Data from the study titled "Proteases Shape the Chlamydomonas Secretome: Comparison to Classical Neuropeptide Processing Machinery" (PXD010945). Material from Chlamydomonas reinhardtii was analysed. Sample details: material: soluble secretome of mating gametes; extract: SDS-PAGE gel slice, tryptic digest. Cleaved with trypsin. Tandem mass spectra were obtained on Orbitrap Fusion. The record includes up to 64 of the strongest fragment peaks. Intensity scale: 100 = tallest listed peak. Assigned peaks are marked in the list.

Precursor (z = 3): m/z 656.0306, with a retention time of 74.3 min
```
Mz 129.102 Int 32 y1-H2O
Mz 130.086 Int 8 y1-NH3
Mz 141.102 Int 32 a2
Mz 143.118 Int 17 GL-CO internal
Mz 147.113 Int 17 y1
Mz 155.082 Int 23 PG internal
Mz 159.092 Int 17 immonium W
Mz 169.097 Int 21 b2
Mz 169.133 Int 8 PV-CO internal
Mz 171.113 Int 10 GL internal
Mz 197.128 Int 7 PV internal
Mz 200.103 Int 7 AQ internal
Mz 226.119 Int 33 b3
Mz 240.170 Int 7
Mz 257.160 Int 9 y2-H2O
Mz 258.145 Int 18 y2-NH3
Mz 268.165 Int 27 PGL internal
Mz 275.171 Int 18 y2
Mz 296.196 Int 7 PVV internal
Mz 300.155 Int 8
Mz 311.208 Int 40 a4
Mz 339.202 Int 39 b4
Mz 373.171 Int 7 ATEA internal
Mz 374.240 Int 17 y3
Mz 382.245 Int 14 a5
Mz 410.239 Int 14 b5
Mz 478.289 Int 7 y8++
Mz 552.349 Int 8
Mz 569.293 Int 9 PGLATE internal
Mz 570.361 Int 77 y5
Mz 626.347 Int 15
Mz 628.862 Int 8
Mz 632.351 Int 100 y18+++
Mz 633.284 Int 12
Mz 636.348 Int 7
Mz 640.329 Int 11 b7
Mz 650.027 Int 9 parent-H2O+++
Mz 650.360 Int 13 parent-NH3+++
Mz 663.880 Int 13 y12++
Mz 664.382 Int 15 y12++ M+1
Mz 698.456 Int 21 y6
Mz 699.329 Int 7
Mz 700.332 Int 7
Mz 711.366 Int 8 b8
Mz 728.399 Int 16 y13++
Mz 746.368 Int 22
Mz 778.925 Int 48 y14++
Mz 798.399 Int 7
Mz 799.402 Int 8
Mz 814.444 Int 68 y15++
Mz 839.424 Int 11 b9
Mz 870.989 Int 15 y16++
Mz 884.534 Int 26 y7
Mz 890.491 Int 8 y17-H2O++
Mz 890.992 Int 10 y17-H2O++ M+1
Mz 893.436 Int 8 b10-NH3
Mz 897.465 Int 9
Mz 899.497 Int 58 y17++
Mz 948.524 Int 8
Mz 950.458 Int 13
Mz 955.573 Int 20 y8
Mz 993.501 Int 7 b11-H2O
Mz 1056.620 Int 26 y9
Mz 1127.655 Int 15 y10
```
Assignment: APGLATEAQATAWKPVVQK [very high]
Mods: none; Monoisotopic mass: 1965.0684 Da; Error: +0.8 ppm; Bond coverage: 17 of 18; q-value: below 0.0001; From protein: NADH:flavin oxidoreductase/NADH oxidase N-terminal domain-containing protein (CHLRE_17g727300v5, A8J6R7); Position in protein: 77-95; Measured neutral mass: 1965.070 Da; Stretches of unproven order: P15-V16